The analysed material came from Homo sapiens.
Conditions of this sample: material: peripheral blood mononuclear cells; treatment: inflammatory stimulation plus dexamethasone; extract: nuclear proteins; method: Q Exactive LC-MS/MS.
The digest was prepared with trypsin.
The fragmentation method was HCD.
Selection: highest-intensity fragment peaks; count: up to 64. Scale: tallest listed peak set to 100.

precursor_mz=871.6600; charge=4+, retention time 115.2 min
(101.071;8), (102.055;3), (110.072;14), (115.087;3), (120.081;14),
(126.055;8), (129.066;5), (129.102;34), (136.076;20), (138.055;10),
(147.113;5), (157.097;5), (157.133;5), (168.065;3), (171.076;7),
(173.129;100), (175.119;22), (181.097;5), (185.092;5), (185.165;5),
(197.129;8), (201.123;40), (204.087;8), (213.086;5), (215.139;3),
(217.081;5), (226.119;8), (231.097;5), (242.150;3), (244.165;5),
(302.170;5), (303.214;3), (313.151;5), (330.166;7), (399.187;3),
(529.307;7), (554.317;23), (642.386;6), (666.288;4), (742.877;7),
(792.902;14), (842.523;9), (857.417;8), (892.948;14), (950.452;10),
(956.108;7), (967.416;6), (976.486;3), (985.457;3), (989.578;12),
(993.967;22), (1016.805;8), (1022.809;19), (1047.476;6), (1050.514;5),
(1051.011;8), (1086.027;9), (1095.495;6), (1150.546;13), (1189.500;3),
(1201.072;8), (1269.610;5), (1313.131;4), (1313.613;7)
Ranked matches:
1. SLTDPSQESHTEAISDAETSSSDISFSGIATRR at M+1 [high]
Calculated mass: 3481.6081 Da | Bond coverage: 16 of 32 | Protein match: Deoxynucleotidyltransferase terminal-interacting protein 2 (DNTTIP2, Q5QJE6) | Location: 170-202 | Species: Homo sapiens | Order taken from the database: S1-L2, P5-E8, T19-D23, I24-R32
Matched peaks:
m/z 175.119: y1
m/z 554.317: y10++
m/z 792.902: y15++
m/z 857.417: y16++
m/z 892.948: y17++
m/z 950.452: y18++
m/z 993.967: y19++
m/z 1050.514: y20++
m/z 1086.027: y21++
m/z 1150.546: y22++
m/z 1201.072: y23++
m/z 1269.610: y24++
m/z 1313.131: y25++
m/z 1022.809: y29+++
m/z 201.123: b2
m/z 302.170: b3
m/z 985.457: y19-NH3++
m/z 399.187: b4-H2O
m/z 173.129: a2
m/z 157.097: PS-CO internal
m/z 185.092: PS internal
m/z 197.129: LT-H2O internal
m/z 213.086: DP internal
m/z 215.139: LT internal
m/z 217.081: TD internal
m/z 231.097: TE internal
m/z 242.150: GIA internal
m/z 313.151: PSQ internal
m/z 330.166: LTD internal
m/z 101.071: imm. Q
m/z 102.055: imm. E
m/z 110.072: imm. H
m/z 120.081: imm. F
m/z 1051.011: y20++ isotope